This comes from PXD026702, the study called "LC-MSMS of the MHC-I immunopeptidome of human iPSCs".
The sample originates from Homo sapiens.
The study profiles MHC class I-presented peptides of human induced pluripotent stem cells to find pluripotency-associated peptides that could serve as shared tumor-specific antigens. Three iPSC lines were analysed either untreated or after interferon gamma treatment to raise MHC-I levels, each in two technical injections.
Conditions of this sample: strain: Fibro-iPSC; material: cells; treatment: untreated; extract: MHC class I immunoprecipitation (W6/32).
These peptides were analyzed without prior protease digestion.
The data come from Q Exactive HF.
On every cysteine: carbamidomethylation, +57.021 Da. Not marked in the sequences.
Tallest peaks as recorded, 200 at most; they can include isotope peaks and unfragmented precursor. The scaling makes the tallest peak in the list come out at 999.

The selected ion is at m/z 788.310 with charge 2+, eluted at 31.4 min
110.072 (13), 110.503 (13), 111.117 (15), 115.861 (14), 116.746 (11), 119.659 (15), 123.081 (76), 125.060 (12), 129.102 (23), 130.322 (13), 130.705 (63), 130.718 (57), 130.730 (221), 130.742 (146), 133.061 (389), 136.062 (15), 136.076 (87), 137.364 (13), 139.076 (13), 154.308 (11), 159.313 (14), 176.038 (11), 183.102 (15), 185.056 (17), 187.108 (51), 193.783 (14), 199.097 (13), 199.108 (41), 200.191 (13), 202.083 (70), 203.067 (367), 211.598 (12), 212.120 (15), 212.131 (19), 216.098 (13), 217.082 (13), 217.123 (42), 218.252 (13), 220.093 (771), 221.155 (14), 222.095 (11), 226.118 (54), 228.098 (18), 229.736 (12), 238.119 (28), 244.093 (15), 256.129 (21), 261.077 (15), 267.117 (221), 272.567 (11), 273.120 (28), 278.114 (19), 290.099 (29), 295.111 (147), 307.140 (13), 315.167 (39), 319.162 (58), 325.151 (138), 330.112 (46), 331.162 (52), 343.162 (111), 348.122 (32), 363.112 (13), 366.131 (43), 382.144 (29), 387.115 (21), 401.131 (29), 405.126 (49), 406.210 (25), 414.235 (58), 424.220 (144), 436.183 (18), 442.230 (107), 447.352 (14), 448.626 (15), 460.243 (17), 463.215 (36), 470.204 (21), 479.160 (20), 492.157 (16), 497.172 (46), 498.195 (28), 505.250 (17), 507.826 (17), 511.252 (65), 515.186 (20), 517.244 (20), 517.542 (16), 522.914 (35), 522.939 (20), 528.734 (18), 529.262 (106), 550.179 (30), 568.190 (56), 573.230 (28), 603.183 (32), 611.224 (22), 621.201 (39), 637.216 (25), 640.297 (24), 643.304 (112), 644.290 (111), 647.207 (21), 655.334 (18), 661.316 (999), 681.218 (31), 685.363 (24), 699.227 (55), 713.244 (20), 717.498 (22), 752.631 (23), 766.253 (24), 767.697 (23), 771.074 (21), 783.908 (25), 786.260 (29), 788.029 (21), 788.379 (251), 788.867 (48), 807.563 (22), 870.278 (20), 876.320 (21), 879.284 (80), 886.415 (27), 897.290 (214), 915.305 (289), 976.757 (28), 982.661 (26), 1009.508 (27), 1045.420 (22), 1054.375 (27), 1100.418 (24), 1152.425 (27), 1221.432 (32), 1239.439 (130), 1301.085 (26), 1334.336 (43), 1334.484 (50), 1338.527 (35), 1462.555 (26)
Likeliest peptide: MYSDSDSEPTGSVSN
Assignment confidence: confident
Modified residues: none | Formula: C62H94N16O30S | Calculated monoisotopic mass: 1574.6042 Da | Matched intensity: 60% | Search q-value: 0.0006 | Protein: E3 ubiquitin-protein ligase RLIM (RLIM, Q9NVW2) | Protein positions: 420-434 | Organism: Homo sapiens | Neutral mass: 1574.605 Da | Residues the ladder does not order: M1-Y2, S5-D6, P9-T10, G11-S12
Annotation: 133.06 (y1) | 136.08 (immonium Y) | 187.11 (internal-SV) | 199.11 (internal-PT) | 202.08 (y2-H2O) | 203.07 (y2-NH3) | 217.08 (internal-SE) | 220.09 (y2) | 238.12 (internal-PTG-H2O) | 256.13 (internal-PTG) | 267.12 (a2) | 290.10 (internal-SDS) | 295.11 (b2) | 319.16 (y3) | 331.16 (internal-GSVS) | 343.16 (internal-PTGS) | 348.12 (internal-YSD-H2O) | 366.13 (internal-YSD) | 382.14 (b3) | 405.13 (internal-SDSD) | 442.23 (internal-PTGSV) | 463.22 (y5) | 479.16 (b4-H2O) | 497.17 (b4) | 529.26 (internal-PTGSVS) | 643.30 (y7-H2O) | 644.29 (y7-NH3) | 661.32 (y7) | 681.22 (b6-H2O) | 699.23 (b6) | 786.26 (b7) | 897.29 (b8-H2O) | 915.31 (b8) | 1152.43 (b11-H2O) | 1239.44 (b12-H2O) | 1338.53 (b13-H2O)